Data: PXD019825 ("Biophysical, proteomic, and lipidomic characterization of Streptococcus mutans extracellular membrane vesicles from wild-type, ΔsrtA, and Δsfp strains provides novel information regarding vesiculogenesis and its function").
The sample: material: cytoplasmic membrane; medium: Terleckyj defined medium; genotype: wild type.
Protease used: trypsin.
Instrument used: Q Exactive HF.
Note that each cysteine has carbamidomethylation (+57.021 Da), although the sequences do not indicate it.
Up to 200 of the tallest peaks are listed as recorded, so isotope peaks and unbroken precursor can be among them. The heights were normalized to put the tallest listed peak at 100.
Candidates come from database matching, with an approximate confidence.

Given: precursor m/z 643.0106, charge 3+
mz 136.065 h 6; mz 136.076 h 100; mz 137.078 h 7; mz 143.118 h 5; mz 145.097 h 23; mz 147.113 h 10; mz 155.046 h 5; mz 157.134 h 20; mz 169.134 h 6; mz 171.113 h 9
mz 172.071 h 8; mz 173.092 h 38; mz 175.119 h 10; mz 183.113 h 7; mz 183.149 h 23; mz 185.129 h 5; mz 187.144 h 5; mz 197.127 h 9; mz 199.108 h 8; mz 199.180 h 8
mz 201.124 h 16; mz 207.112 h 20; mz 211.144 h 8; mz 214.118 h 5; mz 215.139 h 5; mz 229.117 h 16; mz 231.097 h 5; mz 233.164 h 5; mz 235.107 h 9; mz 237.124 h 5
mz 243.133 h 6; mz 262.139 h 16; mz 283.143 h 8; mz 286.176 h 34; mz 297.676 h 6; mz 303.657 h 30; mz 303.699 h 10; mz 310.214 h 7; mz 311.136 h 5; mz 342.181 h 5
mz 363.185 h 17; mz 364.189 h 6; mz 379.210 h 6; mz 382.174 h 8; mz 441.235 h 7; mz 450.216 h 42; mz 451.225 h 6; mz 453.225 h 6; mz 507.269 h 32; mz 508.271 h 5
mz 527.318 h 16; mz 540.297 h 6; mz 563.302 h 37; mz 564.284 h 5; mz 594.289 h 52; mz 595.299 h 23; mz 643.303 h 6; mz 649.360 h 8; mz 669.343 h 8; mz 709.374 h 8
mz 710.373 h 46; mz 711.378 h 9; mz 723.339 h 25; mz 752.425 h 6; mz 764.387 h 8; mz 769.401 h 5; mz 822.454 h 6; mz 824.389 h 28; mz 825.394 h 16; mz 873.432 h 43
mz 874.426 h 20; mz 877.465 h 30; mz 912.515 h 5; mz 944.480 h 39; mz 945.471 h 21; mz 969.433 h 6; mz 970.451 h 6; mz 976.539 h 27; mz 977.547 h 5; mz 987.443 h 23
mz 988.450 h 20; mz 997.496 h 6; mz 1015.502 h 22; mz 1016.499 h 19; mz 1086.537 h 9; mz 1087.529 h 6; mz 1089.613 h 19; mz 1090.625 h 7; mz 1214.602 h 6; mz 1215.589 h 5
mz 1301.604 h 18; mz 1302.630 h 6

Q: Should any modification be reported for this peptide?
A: No, nothing to report.

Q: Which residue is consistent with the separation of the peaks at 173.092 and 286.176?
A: The interval measures 113.084 and matches leucine or isoleucine (L/I), residue mass 113.084.

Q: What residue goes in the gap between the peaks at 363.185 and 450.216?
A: That is a gap of 87.031, so it matches serine (S) (residue mass 87.032).

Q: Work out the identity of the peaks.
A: 136.076 immonium Y, 137.078 immonium Y isotope, 143.118 int(IG-CO), 145.097 a2, 147.113 y1, 157.134 int(AI-CO), 171.113 int(IG), 173.092 b2, 183.113 int(LS-H2O), 185.129 int(AI), 201.124 int(LS), 207.112 int(AY-CO), 214.118 int(AAA), 235.107 int(AY), 262.139 y2, 283.143 int(YF-CO), 286.176 b3, 311.136 int(YF), 363.185 y3, 364.189 y3 isotope, 382.174 int(AYF), 450.216 y4, 527.318 b6, 563.302 y5, 710.373 y6, 711.378 y6 isotope, 752.425 b9-H2O, 873.432 y7, 912.515 b11, 944.480 y8, 997.496 y9-H2O, 1015.502 y9, 1016.499 y9 isotope, 1086.537 y10, 1214.602 y12

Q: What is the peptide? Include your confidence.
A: TAIIGAVSGAAAAYFLSTDK - near certain, 99%
Probable second peptide in the scan: GNPTLEVEVYTESGAFGR, charge 3, m/z 642.64; its peaks: 172.071 b2, 175.119 y1, 379.210 y3, 507.269 y5, 723.339 y7, 824.389 y8